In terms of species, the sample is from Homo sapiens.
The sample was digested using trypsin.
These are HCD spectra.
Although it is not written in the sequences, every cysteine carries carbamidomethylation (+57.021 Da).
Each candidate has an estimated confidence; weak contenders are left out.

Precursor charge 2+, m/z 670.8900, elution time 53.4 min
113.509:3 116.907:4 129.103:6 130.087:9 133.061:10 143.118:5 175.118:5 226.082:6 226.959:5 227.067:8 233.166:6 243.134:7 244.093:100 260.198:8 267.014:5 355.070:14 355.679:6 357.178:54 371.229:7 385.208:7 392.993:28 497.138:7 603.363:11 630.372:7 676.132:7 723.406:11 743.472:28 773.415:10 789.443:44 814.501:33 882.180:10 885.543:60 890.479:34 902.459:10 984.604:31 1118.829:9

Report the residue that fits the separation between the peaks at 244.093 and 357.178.
Gap 113.085: leucine or isoleucine (L/I), residue mass 113.084.

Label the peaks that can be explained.
129.103	y1-H2O
130.087	y1-NH3
226.082	b2-H2O
227.067	b2-NH3
243.134	int. LE
244.093	b2
260.198	y2
357.178	b3
371.229	y3-NH3
385.208	int. AALE
630.372	y5
743.472	y6
814.501	y7
885.543	y8
984.604	y9

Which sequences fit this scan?
DQLVAALEIQLK
Estimated confidence: fairly confident
Alternative assignments: none found